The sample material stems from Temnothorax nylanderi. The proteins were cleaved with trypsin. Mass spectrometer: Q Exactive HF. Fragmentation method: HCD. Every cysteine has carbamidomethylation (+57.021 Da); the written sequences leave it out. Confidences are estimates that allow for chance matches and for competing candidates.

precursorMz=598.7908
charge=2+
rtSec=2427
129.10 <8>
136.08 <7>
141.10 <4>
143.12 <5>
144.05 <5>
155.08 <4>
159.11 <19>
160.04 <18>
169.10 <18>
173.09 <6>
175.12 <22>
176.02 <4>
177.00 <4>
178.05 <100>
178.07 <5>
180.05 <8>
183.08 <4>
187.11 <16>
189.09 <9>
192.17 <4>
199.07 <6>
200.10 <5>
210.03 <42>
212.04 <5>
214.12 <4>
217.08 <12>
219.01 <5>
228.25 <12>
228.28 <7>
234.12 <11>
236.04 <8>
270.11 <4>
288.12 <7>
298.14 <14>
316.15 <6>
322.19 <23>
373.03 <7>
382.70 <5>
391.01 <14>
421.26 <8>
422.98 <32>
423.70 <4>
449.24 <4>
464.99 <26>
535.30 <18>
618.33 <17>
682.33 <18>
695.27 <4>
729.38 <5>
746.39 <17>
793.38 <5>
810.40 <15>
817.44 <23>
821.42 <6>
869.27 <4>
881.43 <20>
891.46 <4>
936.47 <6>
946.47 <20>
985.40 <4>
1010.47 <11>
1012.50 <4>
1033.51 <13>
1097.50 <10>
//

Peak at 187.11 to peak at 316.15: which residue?
Here the gap is 129.04, a match for glutamate (E) with its residue mass of 129.04.

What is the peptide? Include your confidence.
VSEAQM[+15.9949]NVFR
Probability correct: 99%

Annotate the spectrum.
159.11 (a2); 169.10 (b2-H2O); 175.12 (y1); 187.11 (b2); 270.11 (SEA-H2O internal); 288.12 (SEA internal); 298.14 (b3-H2O); 316.15 (b3); 322.19 (y2); 421.26 (y3); 535.30 (y4); 618.33 (y5-CH4SO); 682.33 (y5); 746.39 (y6-CH4SO); 793.38 (y6-NH3); 810.40 (y6); 817.44 (y7-CH4SO); 881.43 (y7); 946.47 (y8-CH4SO); 1010.47 (y8); 1033.51 (y9-CH4SO); 1097.50 (y9)

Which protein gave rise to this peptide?
Carbonic anhydrase 2-like (LOC112457326, A0A6J1Q1P0, Temnothorax curvispinosus), residues 234 to 243; the same sequence is also encoded elsewhere (other genes: 1).

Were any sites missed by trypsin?
None.

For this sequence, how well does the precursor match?
The m/z should be 598.7901 in theory, so the error is +1.2 ppm.

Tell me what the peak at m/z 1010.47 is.
The peak at m/z 1010.47 is y8: the last 8 residues (EAQMNVFR), charge 1+.